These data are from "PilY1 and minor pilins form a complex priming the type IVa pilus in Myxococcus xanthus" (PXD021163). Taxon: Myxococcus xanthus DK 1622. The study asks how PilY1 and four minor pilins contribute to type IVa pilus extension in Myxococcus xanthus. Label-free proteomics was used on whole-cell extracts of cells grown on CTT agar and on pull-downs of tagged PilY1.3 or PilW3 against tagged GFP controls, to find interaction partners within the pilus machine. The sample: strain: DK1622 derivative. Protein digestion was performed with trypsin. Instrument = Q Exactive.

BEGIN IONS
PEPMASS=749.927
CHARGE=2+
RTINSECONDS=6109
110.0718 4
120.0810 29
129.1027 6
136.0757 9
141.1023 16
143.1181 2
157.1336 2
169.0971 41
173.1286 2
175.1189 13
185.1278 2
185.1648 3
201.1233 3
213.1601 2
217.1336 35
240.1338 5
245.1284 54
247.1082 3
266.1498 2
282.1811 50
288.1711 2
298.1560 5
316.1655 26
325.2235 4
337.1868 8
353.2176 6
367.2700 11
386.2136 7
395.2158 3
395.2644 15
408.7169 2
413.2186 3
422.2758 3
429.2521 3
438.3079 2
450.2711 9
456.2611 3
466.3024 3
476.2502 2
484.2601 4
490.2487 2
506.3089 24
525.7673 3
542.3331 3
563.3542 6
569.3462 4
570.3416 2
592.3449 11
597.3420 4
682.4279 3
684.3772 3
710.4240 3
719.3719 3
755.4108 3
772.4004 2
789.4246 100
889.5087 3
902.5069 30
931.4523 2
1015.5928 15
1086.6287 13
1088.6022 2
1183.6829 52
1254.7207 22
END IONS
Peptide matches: {"FPAPALLPADAFLR": "near certain, 99%"}
Elemental formula: C73H111N17O17
Monoisotopic mass: 1497.8344 Da
Matched intensity: 88%
Backbone bonds with an ion: 8 of 13
Source protein: Maleylacetoacetate isomerase (maiA, Q1CYQ1)
Position in protein: 86-99
Organism: Myxococcus xanthus
Assigned peaks: {"y(7)": 789.4246, "b(2)": 245.1284, "y(11)": 1183.6829, "PAL internal": 282.1811, "PA internal": 169.0971, "a(2)": 217.1336, "y(8)": 902.5069, "imm. F": 120.0810, "b(3)": 316.1655, "y(4)": 506.3089, "y(12)": 1254.7207, "PA-CO internal": 141.1023, "PALL internal": 395.2644, "y(9)": 1015.5928, "y(10)": 1086.6287, "y(1)": 175.1189, "y(11)(2+)": 592.3449, "PAPAL internal": 450.2711, "PAPA internal": 337.1868, "y(7)-H2O(2+)": 386.2136, "APAL internal": 353.2176, "PAPALL internal": 563.3542, "APA internal": 240.1338, "b(3)-H2O": 298.1560, "a(6)": 569.3462, "b(6)": 597.3420, "b(5)": 484.2601, "b(7)": 710.4240, "y(7)(2+)": 395.2158, "a(7)": 682.4279, "b(4)": 413.2186, "a(5)": 456.2611, "y(7)-NH3": 772.4004, "PAP internal": 266.1498, "a(3)": 288.1711, "AL-CO internal": 157.1336, "AL internal": 185.1278}